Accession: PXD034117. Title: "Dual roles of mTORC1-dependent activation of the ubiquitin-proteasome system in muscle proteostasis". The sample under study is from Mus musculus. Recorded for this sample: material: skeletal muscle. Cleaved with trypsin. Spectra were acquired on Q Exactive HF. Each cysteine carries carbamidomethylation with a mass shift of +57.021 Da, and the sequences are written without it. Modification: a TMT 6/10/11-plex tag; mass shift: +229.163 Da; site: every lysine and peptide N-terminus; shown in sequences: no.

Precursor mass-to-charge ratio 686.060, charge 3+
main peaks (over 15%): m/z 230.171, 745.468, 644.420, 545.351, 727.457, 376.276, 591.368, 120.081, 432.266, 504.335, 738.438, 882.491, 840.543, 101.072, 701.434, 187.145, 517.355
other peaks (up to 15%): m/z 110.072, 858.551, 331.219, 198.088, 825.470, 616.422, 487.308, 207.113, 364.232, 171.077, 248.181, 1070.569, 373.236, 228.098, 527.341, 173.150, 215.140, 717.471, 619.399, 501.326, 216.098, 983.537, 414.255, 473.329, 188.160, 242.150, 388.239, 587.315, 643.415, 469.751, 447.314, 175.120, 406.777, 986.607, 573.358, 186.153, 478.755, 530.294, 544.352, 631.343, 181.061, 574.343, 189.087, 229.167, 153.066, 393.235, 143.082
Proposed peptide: TTLVTIQSTGSFSQK (probable)
Calculated monoisotopic mass: 2055.1618 Da
Matched intensity: 83%
Backbone bonds with an ion: 14 of 14
Precursor neutral mass: 2055.158 Da
Ions assigned: 376.276 [y1+]; 504.335 [y2+]; 591.368 [y3+]; 738.438 [y4+]; 825.470 [y5+]; 882.491 [y6+]; 983.537 [y7+]; 1070.569 [y8+]; 331.219 [b1+]; 432.266 [b2+]; 545.351 [b3+]; 644.420 [b4+]; 745.468 [b5+]; 858.551 [b6+]; 986.607 [b7+]; 487.308 [y2-NH3+]; 573.358 [y3-H2O+]; 574.343 [y3-NH3+]; 414.255 [b2-H2O+]; 527.341 [b3-H2O+]; 727.457 [b5-H2O+]; 840.543 [b6-H2O+]; 517.355 [a3+]; 616.422 [a4+]; 717.471 [a5+]; 171.077 [internal-ST-H2O]; 187.145 [internal-TL-CO]; 189.087 [internal-ST]; 198.088 [internal-QS-H2O]; 215.140 [internal-TL]; 216.098 [internal-QS]; 242.150 [internal-IQ]; 101.072 [immonium Q]; 120.081 [immonium F]; 230.171 [tag ion]